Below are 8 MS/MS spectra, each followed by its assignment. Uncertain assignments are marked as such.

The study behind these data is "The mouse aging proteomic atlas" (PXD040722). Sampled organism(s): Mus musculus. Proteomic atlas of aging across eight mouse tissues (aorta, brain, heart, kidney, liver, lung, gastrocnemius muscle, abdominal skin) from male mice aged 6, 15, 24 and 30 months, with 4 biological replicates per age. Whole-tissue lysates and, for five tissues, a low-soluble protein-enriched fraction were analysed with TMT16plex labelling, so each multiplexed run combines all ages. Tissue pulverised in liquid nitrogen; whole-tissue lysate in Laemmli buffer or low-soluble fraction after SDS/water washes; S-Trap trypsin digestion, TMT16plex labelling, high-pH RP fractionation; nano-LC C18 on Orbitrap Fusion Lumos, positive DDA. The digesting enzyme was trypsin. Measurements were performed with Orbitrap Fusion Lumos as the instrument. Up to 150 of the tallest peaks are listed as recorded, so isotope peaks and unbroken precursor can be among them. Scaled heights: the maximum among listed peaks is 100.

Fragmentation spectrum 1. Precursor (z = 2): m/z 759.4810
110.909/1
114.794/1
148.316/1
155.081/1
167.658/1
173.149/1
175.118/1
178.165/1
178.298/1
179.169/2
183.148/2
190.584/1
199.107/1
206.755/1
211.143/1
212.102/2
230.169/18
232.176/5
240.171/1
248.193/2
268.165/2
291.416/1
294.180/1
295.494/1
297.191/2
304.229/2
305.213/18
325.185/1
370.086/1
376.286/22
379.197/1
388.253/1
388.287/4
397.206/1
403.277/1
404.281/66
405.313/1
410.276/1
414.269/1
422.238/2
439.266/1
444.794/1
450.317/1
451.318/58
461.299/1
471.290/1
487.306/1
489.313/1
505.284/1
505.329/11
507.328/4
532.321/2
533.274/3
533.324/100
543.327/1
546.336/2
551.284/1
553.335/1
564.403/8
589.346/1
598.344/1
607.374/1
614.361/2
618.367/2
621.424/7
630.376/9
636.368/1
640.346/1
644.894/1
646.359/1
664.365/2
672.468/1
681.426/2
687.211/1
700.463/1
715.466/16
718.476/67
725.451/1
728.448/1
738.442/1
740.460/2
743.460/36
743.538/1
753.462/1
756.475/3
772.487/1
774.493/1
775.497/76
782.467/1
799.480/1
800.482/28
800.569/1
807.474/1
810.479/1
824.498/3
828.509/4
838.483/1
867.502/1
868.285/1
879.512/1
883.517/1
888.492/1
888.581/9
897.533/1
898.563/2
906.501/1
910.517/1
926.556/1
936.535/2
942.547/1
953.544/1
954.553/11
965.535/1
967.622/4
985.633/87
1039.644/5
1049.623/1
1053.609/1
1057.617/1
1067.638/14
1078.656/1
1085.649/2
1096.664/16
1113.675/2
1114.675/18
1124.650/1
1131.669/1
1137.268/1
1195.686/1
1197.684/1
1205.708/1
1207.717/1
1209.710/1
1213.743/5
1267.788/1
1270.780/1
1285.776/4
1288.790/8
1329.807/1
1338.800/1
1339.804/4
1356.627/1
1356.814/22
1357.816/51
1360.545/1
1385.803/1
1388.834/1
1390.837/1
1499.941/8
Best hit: [+304.2071]-VEPLGPGIK[+304.2071]
ID confidence: confident
PTMs: a TMTpro tag on the N-terminus and a TMTpro tag on K9; Share of listed intensity explained: 75%; Bonds covered: 8 of 8; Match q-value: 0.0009; Protein match: Trifunctional enzyme subunit alpha, mitochondrial (Hadha, Q8BMS1)
Fragment annotation: 155.081 -> internal GP, 183.148 -> internal PL-28, 211.143 -> internal PL, 212.102 -> internal GPG, 268.165 -> internal PLG, 305.213 -> whole tag, 325.185 -> internal LGPG, 376.286 -> a1, 388.253 -> y5^2+, 397.206 -> internal EPLG, 404.281 -> b1, 422.238 -> internal PLGPG, 444.794 -> y6^2+, 451.318 -> y1, 505.329 -> a2, 533.324 -> b2, 564.403 -> y2, 621.424 -> y3, 630.376 -> b3, 700.463 -> y4-18, 715.466 -> a4, 718.476 -> y4, 725.451 -> b4-18, 743.460 -> b4, 772.487 -> a5, 775.497 -> y5, 782.467 -> b5-18, 800.482 -> b5, 888.581 -> y6, 897.533 -> b6, 926.556 -> a7, 954.553 -> b7, 985.633 -> y7, 1039.644 -> a8, 1049.623 -> b8-18, 1067.638 -> b8, 1096.664 -> y8-18, 1114.675 -> y8

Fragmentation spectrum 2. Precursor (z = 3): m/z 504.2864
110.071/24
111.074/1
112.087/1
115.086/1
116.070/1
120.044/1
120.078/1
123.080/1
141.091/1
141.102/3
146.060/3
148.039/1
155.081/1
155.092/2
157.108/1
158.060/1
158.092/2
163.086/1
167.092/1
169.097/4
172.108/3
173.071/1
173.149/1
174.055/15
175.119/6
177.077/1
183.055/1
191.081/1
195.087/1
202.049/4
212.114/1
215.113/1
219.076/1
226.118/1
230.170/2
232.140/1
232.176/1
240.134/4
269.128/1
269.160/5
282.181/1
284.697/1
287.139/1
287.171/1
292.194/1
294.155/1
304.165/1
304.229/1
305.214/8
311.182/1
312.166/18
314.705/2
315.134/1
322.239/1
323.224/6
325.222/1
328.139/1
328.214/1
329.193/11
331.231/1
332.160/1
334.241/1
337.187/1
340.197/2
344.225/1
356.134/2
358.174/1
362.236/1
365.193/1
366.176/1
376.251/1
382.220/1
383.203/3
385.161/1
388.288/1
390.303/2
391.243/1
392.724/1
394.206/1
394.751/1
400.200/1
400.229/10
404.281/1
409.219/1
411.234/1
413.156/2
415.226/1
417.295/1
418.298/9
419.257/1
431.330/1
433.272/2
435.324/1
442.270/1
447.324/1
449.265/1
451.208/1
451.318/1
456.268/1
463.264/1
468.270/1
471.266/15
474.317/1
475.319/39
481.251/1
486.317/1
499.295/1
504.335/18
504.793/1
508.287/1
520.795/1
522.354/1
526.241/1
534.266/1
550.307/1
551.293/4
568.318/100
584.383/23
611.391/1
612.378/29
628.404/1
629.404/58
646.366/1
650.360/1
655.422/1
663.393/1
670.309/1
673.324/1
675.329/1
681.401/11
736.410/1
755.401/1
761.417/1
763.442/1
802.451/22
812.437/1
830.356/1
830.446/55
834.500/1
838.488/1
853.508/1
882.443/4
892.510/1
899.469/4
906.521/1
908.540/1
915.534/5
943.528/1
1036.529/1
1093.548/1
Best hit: [+304.2071]-LGHW[+31.9898]LPAAPGR
ID confidence: fairly confident
PTMs: a TMTpro tag on the N-terminus and dioxidation on W4; Share of listed intensity explained: 72%; Bonds covered: 10 of 10; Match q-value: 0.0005; Protein match: EMILIN-1 (Emilin1, Q99K41)
Fragment annotation: 110.071 -> imm. H, 111.074 -> imm. H M+1, 112.087 -> imm. R-17, 141.102 -> internal PA-28, 155.081 -> internal PG, 157.108 -> y1-18, 158.092 -> y1-17, 167.092 -> internal GH-28, 169.097 -> internal PA, 175.119 -> y1, 195.087 -> internal GH, 215.113 -> y2-17, 226.118 -> internal APG, 232.140 -> y2, 240.134 -> internal PAA, 282.181 -> internal LPA, 304.165 -> internal W[+31.9898]L-28, 305.214 -> whole tag, 311.182 -> y3-18, 312.166 -> y3-17, 328.139 -> internal HW[+31.9898]-28, 329.193 -> y3, 332.160 -> internal W[+31.9898]L, 337.187 -> internal PAAP, 356.134 -> internal HW[+31.9898], 382.220 -> y4-18, 383.203 -> y4-17, 390.303 -> a1, 394.206 -> internal PAAPG, 400.229 -> y4, 413.156 -> internal GHW[+31.9898], 418.298 -> b1, 447.324 -> a2, 463.264 -> b5-18^2+, 471.266 -> y5, 475.319 -> b2, 520.795 -> b6^2+, 526.241 -> internal GHW[+31.9898]L, 551.293 -> y6-17, 568.318 -> y6, 584.383 -> a3, 612.378 -> b3, 681.401 -> y7, 802.451 -> a4, 812.437 -> b4-18, 830.446 -> b4, 882.443 -> y8-17, 899.469 -> y8, 915.534 -> a5, 943.528 -> b5, 1036.529 -> y9, 1093.548 -> y10

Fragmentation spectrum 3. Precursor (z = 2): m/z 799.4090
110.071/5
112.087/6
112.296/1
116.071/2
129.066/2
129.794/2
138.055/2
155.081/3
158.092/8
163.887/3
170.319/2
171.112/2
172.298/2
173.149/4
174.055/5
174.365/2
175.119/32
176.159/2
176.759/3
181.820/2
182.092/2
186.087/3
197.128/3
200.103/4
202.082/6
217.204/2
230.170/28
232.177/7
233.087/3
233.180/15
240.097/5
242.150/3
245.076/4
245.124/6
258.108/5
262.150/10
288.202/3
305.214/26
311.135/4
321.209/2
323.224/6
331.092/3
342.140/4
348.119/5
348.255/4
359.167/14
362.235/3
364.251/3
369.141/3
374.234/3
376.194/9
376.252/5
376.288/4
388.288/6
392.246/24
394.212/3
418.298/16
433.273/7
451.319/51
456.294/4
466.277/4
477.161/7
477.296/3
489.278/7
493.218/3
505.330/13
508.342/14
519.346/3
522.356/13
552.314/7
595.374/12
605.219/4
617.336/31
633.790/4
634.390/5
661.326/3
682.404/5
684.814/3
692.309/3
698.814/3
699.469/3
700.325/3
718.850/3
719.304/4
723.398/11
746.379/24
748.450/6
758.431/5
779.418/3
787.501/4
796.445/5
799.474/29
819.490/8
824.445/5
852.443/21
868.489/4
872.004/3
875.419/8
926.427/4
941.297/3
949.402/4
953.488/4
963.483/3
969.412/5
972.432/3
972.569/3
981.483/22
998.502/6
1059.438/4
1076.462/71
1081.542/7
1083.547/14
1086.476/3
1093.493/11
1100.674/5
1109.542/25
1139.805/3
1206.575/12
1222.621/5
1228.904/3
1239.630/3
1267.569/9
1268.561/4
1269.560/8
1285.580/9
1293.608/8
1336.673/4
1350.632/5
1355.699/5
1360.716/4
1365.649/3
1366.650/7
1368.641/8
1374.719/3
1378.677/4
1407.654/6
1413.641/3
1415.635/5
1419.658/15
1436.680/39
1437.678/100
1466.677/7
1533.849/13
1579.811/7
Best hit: [+304.2071]-SIW[+31.9898]EEQINSR
ID confidence: fairly confident
PTMs: a TMTpro tag on the N-terminus and dioxidation on W3; Share of listed intensity explained: 36%; Bonds covered: 9 of 9; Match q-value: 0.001; Protein match: DnaJ homolog subfamily C member 10 (Dnajc10, Q9DC23)
Fragment annotation: 112.087 -> imm. R-17, 158.092 -> y1-17, 175.119 -> y1, 245.124 -> y2-17, 262.150 -> y2, 305.214 -> whole tag, 359.167 -> y3-17, 364.251 -> a1, 376.194 -> y3, 392.246 -> b1, 477.161 -> internal W[+31.9898]EE, 489.278 -> y4, 505.330 -> b2, 605.219 -> internal W[+31.9898]EEQ, 617.336 -> y5, 723.398 -> b3, 746.379 -> y6, 824.445 -> a4, 852.443 -> b4, 875.419 -> y7, 953.488 -> a5, 981.483 -> b5, 1076.462 -> y8-17, 1081.542 -> a6, 1093.493 -> y8, 1109.542 -> b6, 1206.575 -> y9, 1222.621 -> b7, 1336.673 -> b8

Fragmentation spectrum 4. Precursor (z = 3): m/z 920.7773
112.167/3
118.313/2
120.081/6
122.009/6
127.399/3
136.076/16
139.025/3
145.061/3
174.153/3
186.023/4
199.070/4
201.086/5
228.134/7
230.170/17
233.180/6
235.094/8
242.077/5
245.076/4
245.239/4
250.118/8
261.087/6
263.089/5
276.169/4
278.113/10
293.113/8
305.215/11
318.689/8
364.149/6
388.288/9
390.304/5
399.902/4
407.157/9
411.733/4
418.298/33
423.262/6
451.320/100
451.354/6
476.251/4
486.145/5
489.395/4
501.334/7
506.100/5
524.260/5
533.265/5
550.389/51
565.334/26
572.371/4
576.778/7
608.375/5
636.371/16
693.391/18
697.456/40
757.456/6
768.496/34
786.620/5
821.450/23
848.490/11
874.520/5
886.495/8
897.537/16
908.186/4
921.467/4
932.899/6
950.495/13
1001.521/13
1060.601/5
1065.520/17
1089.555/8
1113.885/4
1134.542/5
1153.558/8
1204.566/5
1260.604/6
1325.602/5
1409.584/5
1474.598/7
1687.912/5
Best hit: [+304.2071]-LM[+15.9949]AGQEDSN[+0.9840]GC[+45.9877]INYEAFVK[+304.2071]
ID confidence: leaning
Other contenders: [+304.2071]-LM[+15.9949]AGQEDSNGC[+45.9877]IN[+0.9840]YEAFVK[+304.2071] [doubtful]
Protein match: Myosin light chain 3 (Myl3, P09542)
Fragment annotation, taking the likeliest candidate: 120.081 -> imm. F, 136.076 -> imm. Y, 201.086 -> internal EA, 228.134 -> internal IN, 235.094 -> internal C[+45.9877]I-28, 245.076 -> internal ED, 250.118 -> internal NY-28, 263.089 -> internal C[+45.9877]I, 278.113 -> internal NY, 293.113 -> internal YE, 305.215 -> whole tag, 364.149 -> internal YEA, 390.304 -> a1, 407.157 -> internal NYE, 418.298 -> b1, 451.320 -> y1, 501.334 -> b2-64, 550.389 -> y2, 565.334 -> b2, 572.371 -> b3-64, 608.375 -> a3, 636.371 -> b3, 693.391 -> b4, 697.456 -> y3, 757.456 -> b5-64, 768.496 -> y4, 821.450 -> b5, 886.495 -> b6-64, 897.537 -> y5, 950.495 -> b6, 1001.521 -> b7-64, 1060.601 -> y6, 1065.520 -> b7, 1134.542 -> b8-18, 1260.604 -> b10-64

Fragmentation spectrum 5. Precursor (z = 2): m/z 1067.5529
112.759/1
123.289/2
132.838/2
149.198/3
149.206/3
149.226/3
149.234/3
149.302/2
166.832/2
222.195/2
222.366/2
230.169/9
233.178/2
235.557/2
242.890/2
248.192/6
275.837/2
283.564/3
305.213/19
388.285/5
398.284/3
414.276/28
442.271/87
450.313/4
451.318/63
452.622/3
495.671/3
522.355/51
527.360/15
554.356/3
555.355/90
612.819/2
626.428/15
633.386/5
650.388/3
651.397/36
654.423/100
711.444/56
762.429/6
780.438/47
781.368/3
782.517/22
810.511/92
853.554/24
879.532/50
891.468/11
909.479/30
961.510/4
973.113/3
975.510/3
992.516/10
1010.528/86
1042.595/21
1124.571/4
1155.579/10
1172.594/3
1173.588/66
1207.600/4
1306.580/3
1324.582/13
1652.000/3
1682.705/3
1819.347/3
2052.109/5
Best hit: [+304.2071]-HLVGVC[+47.9847]YTEEEAK[+304.2071]
ID confidence: tentative
Fragment annotation: 305.213 -> whole tag, 414.276 -> a1, 442.271 -> b1, 451.318 -> y1, 522.355 -> y2, 527.360 -> a2, 555.355 -> b2, 626.428 -> a3, 633.386 -> y3-18, 651.397 -> y3, 654.423 -> b3, 711.444 -> b4, 762.429 -> y4-18, 780.438 -> y4, 781.368 -> y11-18^2+, 782.517 -> a5, 810.511 -> b5, 891.468 -> y5-18, 909.479 -> y5, 961.510 -> b6, 992.516 -> y6-18, 1010.528 -> y6, 1124.571 -> b7, 1155.579 -> y7-18, 1173.588 -> y7, 1207.600 -> b8-18, 1306.580 -> y8-18, 1324.582 -> y8

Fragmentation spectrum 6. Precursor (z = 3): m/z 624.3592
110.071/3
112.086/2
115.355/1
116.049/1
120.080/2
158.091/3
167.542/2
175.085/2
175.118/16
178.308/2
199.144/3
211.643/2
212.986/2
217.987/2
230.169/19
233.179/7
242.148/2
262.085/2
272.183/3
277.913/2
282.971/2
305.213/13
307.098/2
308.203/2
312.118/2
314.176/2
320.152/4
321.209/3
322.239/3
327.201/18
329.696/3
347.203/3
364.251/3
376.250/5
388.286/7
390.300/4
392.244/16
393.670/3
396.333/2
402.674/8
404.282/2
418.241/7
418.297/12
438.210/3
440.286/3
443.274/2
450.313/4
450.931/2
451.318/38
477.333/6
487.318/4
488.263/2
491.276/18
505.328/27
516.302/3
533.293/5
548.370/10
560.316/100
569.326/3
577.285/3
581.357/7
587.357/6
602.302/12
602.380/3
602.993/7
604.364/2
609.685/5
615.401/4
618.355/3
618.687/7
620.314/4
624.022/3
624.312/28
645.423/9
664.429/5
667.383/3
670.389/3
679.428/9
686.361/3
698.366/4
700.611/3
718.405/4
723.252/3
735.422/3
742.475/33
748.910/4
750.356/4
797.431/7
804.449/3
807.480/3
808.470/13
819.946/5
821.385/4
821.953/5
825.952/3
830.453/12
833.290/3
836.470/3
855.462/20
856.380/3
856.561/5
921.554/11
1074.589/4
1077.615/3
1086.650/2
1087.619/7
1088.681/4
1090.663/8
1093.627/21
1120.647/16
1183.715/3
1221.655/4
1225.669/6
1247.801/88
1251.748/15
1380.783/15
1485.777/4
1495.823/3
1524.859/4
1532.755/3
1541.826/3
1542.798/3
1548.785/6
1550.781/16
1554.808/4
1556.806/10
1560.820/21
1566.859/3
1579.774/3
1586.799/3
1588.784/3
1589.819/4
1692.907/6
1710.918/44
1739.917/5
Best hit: [+304.2071]-ADINTK[+304.2071]W[+15.9949]AATR
ID confidence: tentative
Fragment annotation: 112.086 -> imm. R-17, 158.091 -> y1-17, 175.118 -> y1, 305.213 -> whole tag, 347.203 -> y3, 376.250 -> b1, 418.241 -> y4, 491.276 -> b2, 602.302 -> y5-18, 604.364 -> b3, 618.355 -> parent-18^3+, 618.687 -> parent-17^3+, 620.314 -> y5, 718.405 -> b4, 1251.748 -> b6, 1380.783 -> y9, 1495.823 -> y10, 1524.859 -> b8

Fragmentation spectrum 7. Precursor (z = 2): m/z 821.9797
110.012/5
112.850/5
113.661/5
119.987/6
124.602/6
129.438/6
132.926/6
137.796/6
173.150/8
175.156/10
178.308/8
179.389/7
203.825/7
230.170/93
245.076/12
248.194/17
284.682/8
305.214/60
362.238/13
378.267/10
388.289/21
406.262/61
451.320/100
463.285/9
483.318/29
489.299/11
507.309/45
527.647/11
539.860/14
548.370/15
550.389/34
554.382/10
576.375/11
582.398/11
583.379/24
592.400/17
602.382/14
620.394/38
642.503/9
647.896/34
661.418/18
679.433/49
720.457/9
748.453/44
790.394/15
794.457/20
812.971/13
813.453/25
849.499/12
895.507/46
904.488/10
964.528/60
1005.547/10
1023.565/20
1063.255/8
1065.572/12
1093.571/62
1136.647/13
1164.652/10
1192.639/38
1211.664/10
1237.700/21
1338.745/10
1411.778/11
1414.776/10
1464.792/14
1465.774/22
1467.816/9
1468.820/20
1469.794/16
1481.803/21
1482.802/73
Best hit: [+304.2071]-TTLQTDEVK[+304.2071]
ID confidence: confident
PTMs: a TMTpro tag on the N-terminus and a TMTpro tag on K9; Share of listed intensity explained: 55%; Bonds covered: 8 of 8; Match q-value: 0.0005
Fragment annotation: 245.076 -> internal DE, 305.214 -> whole tag, 378.267 -> a1, 406.262 -> b1, 451.320 -> y1, 489.299 -> b2-18, 507.309 -> b2, 550.389 -> y2, 592.400 -> a3, 602.382 -> b3-18, 620.394 -> b3, 661.418 -> y3-18, 679.433 -> y3, 720.457 -> a4, 748.453 -> b4, 794.457 -> y4, 812.971 -> parent-18^2+, 849.499 -> b5, 895.507 -> y5, 964.528 -> b6, 1005.547 -> y6-18, 1023.565 -> y6, 1065.572 -> a7, 1093.571 -> b7, 1136.647 -> y7, 1164.652 -> a8, 1192.639 -> b8, 1237.700 -> y8

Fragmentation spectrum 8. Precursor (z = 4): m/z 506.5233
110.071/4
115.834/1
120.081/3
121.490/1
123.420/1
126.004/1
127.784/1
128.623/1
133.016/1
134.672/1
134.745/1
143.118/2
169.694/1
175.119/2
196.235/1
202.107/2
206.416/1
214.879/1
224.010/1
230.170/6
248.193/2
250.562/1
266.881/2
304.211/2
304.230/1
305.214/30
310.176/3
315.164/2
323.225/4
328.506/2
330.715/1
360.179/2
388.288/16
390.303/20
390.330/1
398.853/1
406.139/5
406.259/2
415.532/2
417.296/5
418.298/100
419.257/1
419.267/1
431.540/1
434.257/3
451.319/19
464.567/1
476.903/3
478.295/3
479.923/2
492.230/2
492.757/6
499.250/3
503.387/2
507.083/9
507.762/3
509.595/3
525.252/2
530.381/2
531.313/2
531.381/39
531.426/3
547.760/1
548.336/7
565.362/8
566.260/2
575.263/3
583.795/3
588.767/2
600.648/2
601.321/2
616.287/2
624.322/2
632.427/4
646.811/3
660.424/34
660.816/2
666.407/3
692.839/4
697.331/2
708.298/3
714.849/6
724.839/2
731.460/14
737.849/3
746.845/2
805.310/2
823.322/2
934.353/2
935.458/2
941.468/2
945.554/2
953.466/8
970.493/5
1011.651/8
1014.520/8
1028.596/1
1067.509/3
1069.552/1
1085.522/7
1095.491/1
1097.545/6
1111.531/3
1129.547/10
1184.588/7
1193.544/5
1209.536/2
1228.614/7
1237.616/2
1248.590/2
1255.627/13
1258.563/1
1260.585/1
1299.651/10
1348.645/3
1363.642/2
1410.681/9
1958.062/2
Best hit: [+304.2071]-LIEAVDNM[+15.9949]LTNK[+304.2071] with a calcium ion in place of two protons (+37.947 Da) (unlocalised)
ID confidence: fairly confident
Protein match: EH domain-containing protein 4 (Ehd4, Q9EQP2)
Fragment annotation: 305.214 -> whole tag, 390.303 -> a1, 418.298 -> b1, 451.319 -> y1, 503.387 -> a2, 531.381 -> b2, 548.336 -> y2-17, 565.362 -> y2, 588.767 -> y7-17^2+, 632.427 -> a3, 646.811 -> y8^2+, 660.424 -> b3, 666.407 -> y3, 714.849 -> y10-64^2+, 731.460 -> b4, 737.849 -> y10-18^2+, 746.845 -> y10^2+, 1069.552 -> a7, 1097.545 -> b7, 1129.547 -> y7-64, 1193.544 -> y7, 1228.614 -> y8-64, 1299.651 -> y9-64, 1363.642 -> y9